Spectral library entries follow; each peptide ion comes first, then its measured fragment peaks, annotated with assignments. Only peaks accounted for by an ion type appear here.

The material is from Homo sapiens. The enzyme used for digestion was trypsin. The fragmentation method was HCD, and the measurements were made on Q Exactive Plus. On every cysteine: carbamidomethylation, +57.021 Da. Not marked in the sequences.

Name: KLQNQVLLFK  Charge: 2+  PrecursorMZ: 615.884
peak_mz 101.071 i 12 ion imm Q;
peak_mz 101.107 i 5 ion a1+;
peak_mz 120.081 i 62 ion imm F;
peak_mz 129.102 i 100 ion y1-H2O+;
peak_mz 130.086 i 29 ion y1-NH3+;
peak_mz 147.113 i 51 ion y1+;
peak_mz 294.181 i 30 ion y2+;
peak_mz 342.176 i 5 ion internal NQV;
peak_mz 407.265 i 10 ion y3+;
peak_mz 520.348 i 9 ion y4+;
peak_mz 612.344 i 9 ion b5+;
peak_mz 711.419 i 12 ion b6+;
peak_mz 824.494 i 14 ion b7+;
peak_mz 861.515 i 8 ion y7+;
peak_mz 909.583 i 5 ion a8+;
peak_mz 937.589 i 11 ion b8+;
peak_mz 989.565 i 10 ion y8+;
peak_mz 1102.648 i 8 ion y9+
Estimated confidence: 99%